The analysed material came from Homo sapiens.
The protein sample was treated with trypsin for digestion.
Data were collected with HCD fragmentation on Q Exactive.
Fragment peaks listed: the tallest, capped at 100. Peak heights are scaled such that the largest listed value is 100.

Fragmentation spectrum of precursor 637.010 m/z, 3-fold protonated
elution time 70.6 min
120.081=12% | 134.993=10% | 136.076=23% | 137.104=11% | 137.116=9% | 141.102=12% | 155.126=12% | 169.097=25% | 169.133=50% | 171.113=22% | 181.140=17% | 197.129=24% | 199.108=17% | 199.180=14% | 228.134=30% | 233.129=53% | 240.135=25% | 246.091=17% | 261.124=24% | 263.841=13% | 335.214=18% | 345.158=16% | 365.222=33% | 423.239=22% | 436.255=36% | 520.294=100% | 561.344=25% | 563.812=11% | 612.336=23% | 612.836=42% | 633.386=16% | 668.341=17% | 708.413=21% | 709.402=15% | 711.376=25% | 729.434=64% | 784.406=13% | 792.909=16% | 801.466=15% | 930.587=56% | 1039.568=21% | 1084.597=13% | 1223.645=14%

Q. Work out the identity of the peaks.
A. y9++ = 520.294, b2 = 228.134, y13++ = 711.376, y11++ = 612.336, immonium Y = 136.076, y7++ = 423.239, y9 = 1039.568, y6 = 708.413, y3 = 335.214, b6-H2O = 668.341, y1 = 181.140, y14++ = 792.909, y11 = 1223.645, y14-NH3++ = 784.406, y10++ = 563.812

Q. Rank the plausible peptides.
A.
  LNPYPTPSPPHPLYPGR[Label:13C(6)] [confident]

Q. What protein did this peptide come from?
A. Tight junction-associated protein 1 (TJAP1, Q5JTD0), residues 313 to 329.